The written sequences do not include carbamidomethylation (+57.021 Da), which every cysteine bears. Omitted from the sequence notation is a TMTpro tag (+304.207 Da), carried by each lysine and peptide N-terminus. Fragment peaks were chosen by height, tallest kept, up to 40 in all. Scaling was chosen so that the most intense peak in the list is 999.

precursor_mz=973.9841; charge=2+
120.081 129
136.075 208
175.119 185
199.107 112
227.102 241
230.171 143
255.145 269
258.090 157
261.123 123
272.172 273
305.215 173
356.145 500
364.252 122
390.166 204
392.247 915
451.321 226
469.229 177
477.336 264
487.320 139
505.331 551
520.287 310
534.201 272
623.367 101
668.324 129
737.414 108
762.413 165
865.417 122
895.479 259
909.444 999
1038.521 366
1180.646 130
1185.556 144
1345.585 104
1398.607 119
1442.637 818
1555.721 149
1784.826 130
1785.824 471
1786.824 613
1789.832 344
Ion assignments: 120.08: imm. F | 136.08: imm. Y | 175.12: y1 | 199.11: int. TP | 227.10: int. EP | 255.15: y2-NH3 | 258.09: int. PC | 261.12: int. PY | 272.17: y2 | 305.22: whole tag | 364.25: a1 | 390.17: int. EPY | 392.25: b1 | 477.34: a2 | 487.32: b2-H2O | 505.33: b2 | 520.29: y4 | 534.20: int. PCFE | 762.41: b4 | 909.44: y7 | 1038.52: b6 | 1185.56: y9 | 1345.59: y10 | 1442.64: y11 | 1555.72: y12
Top candidate: SLPCFEPYEFTPR, 0.99
PTMs: only the fixed ones; Elemental formula: C84[13C]7H132N18[15N]2O25S; Calculated mass: 1945.9569 Da; Explained intensity: 67%; Neutral mass: 1945.954 Da; Order not fixed by the main ion series: F5-E6, P7-E9, F10-T11

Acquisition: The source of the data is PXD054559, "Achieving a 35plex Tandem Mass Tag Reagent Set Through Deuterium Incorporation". In terms of species, the sample is from Homo sapiens. Sample conditions: material: cells. Digestion was done with trypsin. Precursors were fragmented using HCD.